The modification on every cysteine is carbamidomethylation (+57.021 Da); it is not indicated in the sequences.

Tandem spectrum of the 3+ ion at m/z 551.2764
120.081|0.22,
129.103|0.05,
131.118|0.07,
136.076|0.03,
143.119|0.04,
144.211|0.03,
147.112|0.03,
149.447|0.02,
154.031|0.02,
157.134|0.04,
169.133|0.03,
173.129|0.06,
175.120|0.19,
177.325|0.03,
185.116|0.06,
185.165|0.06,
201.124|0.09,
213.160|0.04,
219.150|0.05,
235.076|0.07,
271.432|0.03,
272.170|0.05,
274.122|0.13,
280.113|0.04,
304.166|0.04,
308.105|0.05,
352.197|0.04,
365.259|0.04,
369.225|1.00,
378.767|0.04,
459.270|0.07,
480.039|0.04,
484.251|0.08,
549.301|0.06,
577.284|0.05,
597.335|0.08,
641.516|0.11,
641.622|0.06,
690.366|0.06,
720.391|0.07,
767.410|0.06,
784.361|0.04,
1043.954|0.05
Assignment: LCFVGLMSM[Oxidation]IDPPR (0.55); LCFVGLM[Oxidation]SMIDPPR (0.40)
Fragment ions (top candidate):
y3: 369.225
F immonium: 120.081
y1: 175.120
b2: 274.122
y4: 484.251
y5: 597.335
SM[Oxidation] internal: 235.076
y7-CH4SO: 767.410
b6: 690.366
y3^2+: 185.116
CF internal: 308.105
y2: 272.170
b5: 577.284
y3-NH3: 352.197
FVG internal: 304.166
CF-CO internal: 280.113

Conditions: Source organism: Mus musculus. Recorded for this sample: material: brain tryptic digest; dose: 100 ng peptide injected. The proteins had been digested by trypsin. Fragmentation by HCD; spectra measured on Q Exactive.